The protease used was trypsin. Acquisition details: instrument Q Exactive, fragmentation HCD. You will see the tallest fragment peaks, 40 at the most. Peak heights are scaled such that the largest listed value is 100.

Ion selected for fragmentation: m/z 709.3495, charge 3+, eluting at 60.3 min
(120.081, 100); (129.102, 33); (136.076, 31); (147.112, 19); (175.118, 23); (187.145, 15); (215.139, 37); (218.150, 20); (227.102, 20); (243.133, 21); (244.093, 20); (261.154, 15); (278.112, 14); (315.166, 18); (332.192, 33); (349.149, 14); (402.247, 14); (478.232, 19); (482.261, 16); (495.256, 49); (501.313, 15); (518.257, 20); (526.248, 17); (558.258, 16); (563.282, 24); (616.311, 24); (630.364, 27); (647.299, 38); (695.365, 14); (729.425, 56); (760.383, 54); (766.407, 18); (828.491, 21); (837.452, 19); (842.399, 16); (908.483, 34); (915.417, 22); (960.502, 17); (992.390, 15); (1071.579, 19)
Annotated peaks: y9 908.48 | y1-H2O 129.10 | immonium Y 136.08 | y2 218.15 | y8 837.45 | y1 147.11 | y7 766.41 | y4 482.26 | b8 992.39 | y6 695.37
Candidates, best first: {"SSW(diox)QEVNELIAAANVYTAK": "35%", "anything else": "65%"}
Observed mass: 2125.027 Da